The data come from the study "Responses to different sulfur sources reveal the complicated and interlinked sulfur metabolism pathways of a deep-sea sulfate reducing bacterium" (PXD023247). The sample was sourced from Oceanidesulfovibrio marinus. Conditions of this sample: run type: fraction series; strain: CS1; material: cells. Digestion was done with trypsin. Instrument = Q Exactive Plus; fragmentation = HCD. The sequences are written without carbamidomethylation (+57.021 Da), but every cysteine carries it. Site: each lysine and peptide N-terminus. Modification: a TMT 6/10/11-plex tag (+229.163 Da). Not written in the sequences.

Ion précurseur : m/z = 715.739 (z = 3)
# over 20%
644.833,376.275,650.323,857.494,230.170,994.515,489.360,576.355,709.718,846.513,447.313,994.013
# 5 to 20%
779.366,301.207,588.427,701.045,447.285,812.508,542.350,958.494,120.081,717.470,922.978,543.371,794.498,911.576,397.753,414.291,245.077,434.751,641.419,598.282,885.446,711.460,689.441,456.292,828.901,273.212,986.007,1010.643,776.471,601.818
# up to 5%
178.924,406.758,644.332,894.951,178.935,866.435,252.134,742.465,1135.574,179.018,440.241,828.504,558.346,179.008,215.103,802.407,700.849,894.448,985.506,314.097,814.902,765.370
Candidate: VLTPATVVDEDSLEAK (confidence 0.99)
Modifications: only the fixed ones; Calculated mass: 2144.1982 Da; Share of listed intensity explained: 26%; Cleavages seen: 10 of 15; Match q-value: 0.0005; Protein match: DNA mismatch repair protein MutS (mutS, A0A6P1ZJL9); Species: Oceanidesulfovibrio marinus
Fragment annotation: 376.275 -> y1 | 447.313 -> y2 | 576.355 -> y3 | 689.441 -> y4 | 776.471 -> y5 | 1135.574 -> y8 | 543.371 -> b3 | 711.460 -> b5 | 812.508 -> b6 | 911.576 -> b7 | 1010.643 -> b8 | 558.346 -> y3-H2O | 794.498 -> b6-H2O | 230.170 -> whole tag